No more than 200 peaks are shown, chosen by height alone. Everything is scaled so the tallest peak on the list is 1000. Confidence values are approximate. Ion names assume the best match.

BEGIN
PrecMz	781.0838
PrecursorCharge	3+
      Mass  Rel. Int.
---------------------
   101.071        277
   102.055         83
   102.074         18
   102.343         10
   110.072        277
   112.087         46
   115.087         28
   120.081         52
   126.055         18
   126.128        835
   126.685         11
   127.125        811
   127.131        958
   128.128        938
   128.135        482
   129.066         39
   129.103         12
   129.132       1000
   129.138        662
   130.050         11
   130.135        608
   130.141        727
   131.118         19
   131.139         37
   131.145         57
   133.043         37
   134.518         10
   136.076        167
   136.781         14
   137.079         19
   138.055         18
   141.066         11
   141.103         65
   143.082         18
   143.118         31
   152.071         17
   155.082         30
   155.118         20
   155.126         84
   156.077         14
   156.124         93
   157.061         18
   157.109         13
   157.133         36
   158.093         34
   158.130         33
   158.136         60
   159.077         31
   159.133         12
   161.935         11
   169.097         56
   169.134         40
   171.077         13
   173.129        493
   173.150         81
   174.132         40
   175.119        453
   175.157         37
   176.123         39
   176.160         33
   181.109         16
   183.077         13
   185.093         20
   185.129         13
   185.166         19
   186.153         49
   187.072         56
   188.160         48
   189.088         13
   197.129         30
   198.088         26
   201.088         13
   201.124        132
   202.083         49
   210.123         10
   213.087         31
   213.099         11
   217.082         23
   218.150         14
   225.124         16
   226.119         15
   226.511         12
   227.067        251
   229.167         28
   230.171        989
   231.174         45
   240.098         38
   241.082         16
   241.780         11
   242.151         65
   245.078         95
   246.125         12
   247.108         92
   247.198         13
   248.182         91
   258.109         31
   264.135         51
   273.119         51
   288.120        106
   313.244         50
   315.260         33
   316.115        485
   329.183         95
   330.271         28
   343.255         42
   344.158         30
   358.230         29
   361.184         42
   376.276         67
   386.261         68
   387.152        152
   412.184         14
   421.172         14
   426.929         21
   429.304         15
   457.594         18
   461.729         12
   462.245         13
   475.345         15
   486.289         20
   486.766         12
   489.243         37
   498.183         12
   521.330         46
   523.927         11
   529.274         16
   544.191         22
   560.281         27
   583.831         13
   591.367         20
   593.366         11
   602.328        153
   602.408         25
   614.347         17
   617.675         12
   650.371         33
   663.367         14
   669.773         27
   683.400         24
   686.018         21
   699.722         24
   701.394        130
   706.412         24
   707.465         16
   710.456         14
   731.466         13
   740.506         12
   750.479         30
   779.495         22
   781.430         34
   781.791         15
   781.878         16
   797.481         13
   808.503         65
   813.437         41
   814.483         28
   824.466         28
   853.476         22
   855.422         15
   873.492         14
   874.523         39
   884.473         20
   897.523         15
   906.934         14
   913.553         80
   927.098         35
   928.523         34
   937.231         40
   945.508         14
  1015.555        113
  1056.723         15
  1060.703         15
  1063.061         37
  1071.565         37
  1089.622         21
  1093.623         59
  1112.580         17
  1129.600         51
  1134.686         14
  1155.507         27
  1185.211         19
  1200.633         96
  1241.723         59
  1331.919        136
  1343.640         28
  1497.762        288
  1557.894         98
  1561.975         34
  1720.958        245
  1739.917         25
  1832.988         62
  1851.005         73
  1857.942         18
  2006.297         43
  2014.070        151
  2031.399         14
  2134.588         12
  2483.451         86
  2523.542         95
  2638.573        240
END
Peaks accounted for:
129.132 reporter
230.171 whole tag
127.131 reporter
128.128 reporter
126.128 reporter
127.125 reporter
130.141 reporter
129.138 reporter
130.135 reporter
173.129 a2
128.135 reporter
175.119 y1
101.071 imm Q
1720.958 y13
136.076 imm Y
602.328 y5
201.124 b2
701.394 y6
1015.555 y9
1557.894 y12
1200.633 y11
329.183 b3
102.055 imm E
1832.988 y14-17
131.145 reporter
1129.600 y10
273.119 y2-17
112.087 imm R-17
231.174 whole tag 13C
361.184 y3
813.437 internal-YEYK(+229.16)
174.132 a2 13C
176.123 y1 13C
131.139 reporter
489.243 y4
158.093 y1-17
928.523 y8
650.371 internal-EYK(+229.16)
344.158 y3-17
814.483 y7
1739.917 b13
706.412 internal-YK(+229.16)AN
137.079 imm Y 13C
102.074 imm Q 13C
1112.580 y10-17
421.172 internal-QYE
157.109 y1-18
Match: SLQYEYK(+229.16)ANSNLVLQADR
Probability: 0.99
PTMs: a TMT 6/10/11-plex tag on K7 | Monoisotopic mass: 2340.2277 Da | Precursor mass error: +0.8 ppm | Explained intensity: 64% | Cleavages seen: 14 of 17 | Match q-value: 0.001 | Protein: U5 small nuclear ribonucleoprotein 200 kDa helicase (SNRNP200, O75643) | Location: 8-25 | Residues whose order the peaks leave open: S1-L2, Y4-E5, A16-D17

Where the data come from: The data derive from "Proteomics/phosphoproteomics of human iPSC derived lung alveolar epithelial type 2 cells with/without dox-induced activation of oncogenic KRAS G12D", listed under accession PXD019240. Source species: Homo sapiens. Experimental condition: strain: iPSC line with NKX2-1 GFP and SFTPC tdTomato reporters; material: iPSC-derived alveolar epithelial type 2 cells; genotype: doxycycline-inducible KRAS G12D in AAVS1; extract: whole proteome; tmt mix: doxycycline vs vehicle. Proteolytic enzyme: trypsin. What were the spectra measured on? Q Exactive HF-X. These are deconvoluted peaks, so an ion of higher charge, the precursor included, can appear at its 1+ m/z.